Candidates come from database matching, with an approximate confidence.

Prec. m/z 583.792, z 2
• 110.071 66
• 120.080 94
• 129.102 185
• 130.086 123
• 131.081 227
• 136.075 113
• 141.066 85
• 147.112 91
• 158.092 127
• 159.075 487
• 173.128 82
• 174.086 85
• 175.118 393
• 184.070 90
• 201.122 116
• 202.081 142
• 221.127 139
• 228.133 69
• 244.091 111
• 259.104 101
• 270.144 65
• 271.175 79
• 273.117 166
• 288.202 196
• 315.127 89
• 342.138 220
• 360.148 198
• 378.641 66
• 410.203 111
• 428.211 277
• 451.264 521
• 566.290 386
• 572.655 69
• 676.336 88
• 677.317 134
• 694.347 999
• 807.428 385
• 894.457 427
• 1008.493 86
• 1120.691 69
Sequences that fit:
1. TGNSIQDYLR: 0.99
Formula: C49H79N15O18; Calculated mass: 1165.5728 Da; Explained intensity: 79%; Backbone bonds with an ion: 8 of 9; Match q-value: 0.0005; Neutral mass: 1165.569 Da; Stretches of unproven order: T1-G2
Fragment matches: 131.08 a2+, 136.08 immonium Y, 141.07 b2-H2O+, 158.09 y1-NH3+, 159.08 b2+, 173.13 SI-CO internal, 174.09 NS-CO internal, 175.12 y1+, 184.07 NS-H2O internal, 201.12 SI internal, 202.08 NS internal, 244.09 QD internal, 259.10 GNS internal, 271.18 y2-NH3+, 273.12 b3+, 288.20 y2+, 342.14 b4-H2O+, 360.15 b4+, 451.26 y3+, 566.29 y4+, 676.34 y5-H2O+, 677.32 y5-NH3+, 694.35 y5+, 807.43 y6+, 894.46 y7+

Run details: Proteins were cut into peptides with trypsin. Data were collected with HCD fragmentation on Q Exactive.